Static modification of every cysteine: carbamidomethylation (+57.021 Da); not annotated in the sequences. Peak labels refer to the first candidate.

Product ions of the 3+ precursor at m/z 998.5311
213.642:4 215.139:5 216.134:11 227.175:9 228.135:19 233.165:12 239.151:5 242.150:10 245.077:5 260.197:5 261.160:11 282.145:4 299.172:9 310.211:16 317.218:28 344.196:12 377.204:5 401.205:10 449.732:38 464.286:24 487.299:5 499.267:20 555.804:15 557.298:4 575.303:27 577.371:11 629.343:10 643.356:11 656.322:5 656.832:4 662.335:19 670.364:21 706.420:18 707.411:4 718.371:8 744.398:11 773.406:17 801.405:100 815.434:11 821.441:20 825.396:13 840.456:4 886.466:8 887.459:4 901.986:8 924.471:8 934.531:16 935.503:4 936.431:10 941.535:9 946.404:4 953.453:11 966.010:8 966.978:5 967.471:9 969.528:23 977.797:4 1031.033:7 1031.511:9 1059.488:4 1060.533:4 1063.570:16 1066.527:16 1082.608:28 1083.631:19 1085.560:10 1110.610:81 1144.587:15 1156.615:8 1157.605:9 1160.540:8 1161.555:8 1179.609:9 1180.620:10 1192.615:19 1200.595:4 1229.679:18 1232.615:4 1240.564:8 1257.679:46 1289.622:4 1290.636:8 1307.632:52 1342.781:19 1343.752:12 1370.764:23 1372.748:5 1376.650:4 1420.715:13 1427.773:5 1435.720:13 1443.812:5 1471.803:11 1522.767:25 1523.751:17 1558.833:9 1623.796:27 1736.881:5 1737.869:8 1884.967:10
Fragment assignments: 260.197 [y2 +LK] | 317.218 [y3 +G] | 464.286 [y4 +F] | 577.371 [y5 +L] | 706.420 [y6 +E] | 821.441 [y7 +D] | 934.531 [y8 +I] | 1063.570 [y9 +E] | 1192.615 [y10 +E] | 1307.632 [y11 +D] | 1435.720 [y12 +K] | 718.371 [y12++] | 1522.767 [y13 +S] | 1623.796 [y14 +T] | 1736.881 [y15 +L] | 670.364 [b6] | 801.405 [b7 +M] | 401.205 [b7++] | 449.732 [b8++ +P] | 499.267 [b9++ +V] | 1110.610 [b10 +I] | 555.804 [b10++] | 1257.679 [b11 +F] | 629.343 [b11++] | 1370.764 [b12 +L] | 1471.803 [b13 +T] | 1558.833 [b14 +S] | 966.010 [b17++ +KDE] | 1144.587 [b20++ +EID] | 1289.622 [y11-H2O] | 239.151 [b2-NH3] | 1200.595 [b21-NH3++] | 773.406 [a7] | 1082.608 [a10] | 1229.679 [a11] | 1443.812 [a13] | 215.139 [int. LT] | 216.134 [int. SK] | 233.165 [int. IF-CO] | 245.077 [int. DE] | 261.160 [int. IF] | 310.211 [int. PVI]
Leading candidate: VRQQSAMPVIFLTSKDEEIDELFGLK
Confidence: firm
Modified residues: none
Molecular formula: C134H217N33O42S
Monoisotopic mass: 2992.5580 Da

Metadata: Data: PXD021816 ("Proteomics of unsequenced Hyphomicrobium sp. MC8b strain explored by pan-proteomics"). organism=Hyphomicrobium sp. MC8b. The sample: strain: MC8b; material: cells; medium: mineral minimal medium; time: exponential phase; genome: PRJEB40967. Cleavage enzyme: trypsin. Acquisition was done on Q Exactive HF.